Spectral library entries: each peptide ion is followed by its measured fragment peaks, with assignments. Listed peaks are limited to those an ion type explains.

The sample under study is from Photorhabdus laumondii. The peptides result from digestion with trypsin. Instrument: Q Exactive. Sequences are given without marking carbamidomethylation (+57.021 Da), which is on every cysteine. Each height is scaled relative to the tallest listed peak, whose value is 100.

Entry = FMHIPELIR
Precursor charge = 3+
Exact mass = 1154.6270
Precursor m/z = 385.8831
# ProductMz|relative abundance|ion
84.045|2|immonium E-H2O
86.097|63|immonium L/I
102.056|6|immonium E
110.072|36|immonium H
120.081|100|immonium F
158.094|2|y1-NH3
175.119|22|y1
199.108|5|PE-CO internal
201.147|2|y3^2
208.591|2|b3^2
223.155|12|HI-CO internal
227.103|8|PE internal
241.112|4|MH-CO internal
251.122|3|a2
251.150|9|HI internal
269.107|42|MH internal
271.176|4|y2-NH3
288.203|26|y2
305.190|5|y5-H2O^2
314.195|24|y5^2
340.187|4|IPE internal
382.191|19|MHI internal
398.164|8|b3-H2O
401.287|41|y3
416.175|61|b3
430.262|2|y7-H2O^2
439.264|3|y7^2
477.247|2|HIPE internal
501.265|6|a4
504.788|3|y8^2
512.320|12|y4-H2O
513.316|3|y4-H2O M+1
529.260|12|b4
530.330|24|y4
609.373|5|y5-H2O
627.383|54|y5
740.466|11|y6
755.354|3|b6
877.523|2|y7
END
Posterior probability: 0.99

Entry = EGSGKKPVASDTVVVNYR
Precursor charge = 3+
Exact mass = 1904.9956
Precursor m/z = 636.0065
# ProductMz|relative abundance|ion
159.077|4|a2
169.061|6|b2-H2O
169.134|6|PV-CO internal
171.149|5|VV-CO internal
173.129|7|TV-CO internal
175.119|6|y1
186.124|3|GK internal
187.072|4|b2
197.129|4|PV internal
199.144|3|VV internal
201.124|4|TV internal
203.066|3|SD internal
256.093|4|b3-H2O
274.103|3|b3
286.103|3|SDT-H2O internal
304.114|3|SDT internal
338.181|3|y2
383.215|3|b8-H2O^2
418.735|3|b9-H2O^2
435.200|3|y3-NH3
452.225|20|y3
462.251|3|b10-H2O^2
519.765|10|b11-H2O^2
528.770|9|b11^2
551.294|58|y4
569.305|6|b6-H2O
570.290|17|b6-NH3
579.293|8|b12^2
587.314|5|b6
619.823|8|b13-H2O^2
628.826|4|b13^2
630.002|7|parent-H2O^3
650.362|100|y5
749.431|35|y6
765.426|5|b8-H2O
783.438|5|b8
836.462|4|b9-H2O
850.478|20|y7
854.477|4|b9
965.506|13|y8
1038.522|3|b11-H2O
1052.538|14|y9
1056.534|3|b11
1123.574|8|y10
1139.571|4|b12-H2O
1157.587|4|b12
1319.694|3|y12
END
Posterior probability: 0.99

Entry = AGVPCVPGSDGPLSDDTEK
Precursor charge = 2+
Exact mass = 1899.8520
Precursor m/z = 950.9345
# ProductMz|relative abundance|ion
147.113|2|y1
228.135|3|b3
230.096|6|PC-CO internal
258.091|42|PC internal
325.187|2|b4
357.160|47|VPC internal
377.203|2|y3
456.225|1|VPCV internal
457.224|3|a5
485.218|11|b5
492.230|2|y4
556.292|12|a6
584.287|15|b6
607.256|2|y5
659.295|8|y13^2
694.291|4|y6
708.829|4|y14^2
828.364|2|y16-H2O^2
837.370|28|y16^2
886.905|1|y17^2
887.403|2|y8-NH3
904.427|3|y8
943.432|1|y9-H2O
961.448|18|y9
1076.473|4|y10
1163.507|3|y11
1220.529|5|y12
1299.572|7|y13-H2O
1317.583|100|y13
1416.652|8|y14
1576.683|2|y15
1673.735|5|y16
END
Posterior probability: 0.99

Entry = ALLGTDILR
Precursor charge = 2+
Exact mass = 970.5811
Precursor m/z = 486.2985
# ProductMz|relative abundance|ion
74.061|1|immonium T
86.097|100|immonium L/I
143.118|7|LG-CO internal
157.134|88|a2
171.113|8|LG internal
175.119|9|y1
185.129|54|b2
199.181|6|LL-CO internal
227.176|3|LL internal
271.177|2|y2-NH3
288.203|3|y2
298.213|2|b3
300.180|1|y5-H2O^2
309.185|1|y5^2
328.692|3|y6-H2O^2
385.232|10|y7-H2O^2
387.187|2|LGTD internal
394.236|2|y7^2
401.288|11|y3
516.316|6|y4
617.363|10|y5
656.371|7|y6-H2O
674.383|69|y6
769.455|4|y7-H2O
787.468|58|y7
END
Posterior probability: 0.99

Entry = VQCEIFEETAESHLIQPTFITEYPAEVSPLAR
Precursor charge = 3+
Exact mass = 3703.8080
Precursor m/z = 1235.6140
# ProductMz|relative abundance|ion
290.080|8|CE internal
328.164|5|PTF-H2O internal
346.177|7|PTF internal
388.165|8|b3
403.165|10|CEI internal
456.291|8|y4
459.260|5|PTFI internal
470.268|7|y9^2
517.209|13|b4
531.224|4|QCEI internal
543.327|12|y5
551.800|4|y10^2
602.299|4|a5
630.292|9|b5
642.395|9|y6
689.353|5|PTFITE internal
771.441|5|y7
777.360|4|b6
842.476|6|y8
895.971|5|y16^2
939.527|100|y9
950.996|5|y17-H2O^2
1102.590|37|y10
1231.632|18|y11
1332.682|46|y12
1445.768|17|y13
1529.759|4|y27-NH3^2
1538.278|9|y27^2
1592.833|8|y14
1673.755|7|b14
1739.351|8|y30^2
1786.837|17|b15
1790.935|33|y16
1901.961|4|y17-NH3
1914.899|26|b16
1919.000|9|y17
2032.085|5|y18
2033.057|5|y18 M+1
END
Posterior probability: 0.99

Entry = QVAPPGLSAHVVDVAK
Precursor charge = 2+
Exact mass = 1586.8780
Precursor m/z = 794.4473
# ProductMz|relative abundance|ion
129.103|4|y1-H2O
130.087|2|y1-NH3
141.102|6|AP-CO internal
147.113|7|y1
169.097|6|AP internal
200.140|23|a2
210.124|6|b2-H2O
211.108|4|b2-NH3
218.150|8|y2
228.135|21|b2
252.134|2|PPG internal
254.149|2|LSA-H2O internal
272.160|2|LSA internal
281.161|16|b3-H2O
282.142|5|b3-NH3
299.172|18|b3
317.219|7|y3
365.219|2|VAPP internal
379.198|2|b4-NH3
396.225|2|b4
432.245|5|y4
531.314|4|y5
548.310|2|y11^2
596.838|14|y12^2
627.337|4|b13-H2O^2
630.384|2|y6
645.365|100|y13^2
663.377|2|b7
680.883|9|y14^2
767.442|4|y7
785.443|8|parent-H2O^2
785.941|13|parent-NH3^2
838.479|3|y8
925.511|7|y9
1038.596|2|y10
1095.615|6|y11
1192.670|24|y12
1289.724|29|y13
1360.762|9|y14
END
Posterior probability: 0.99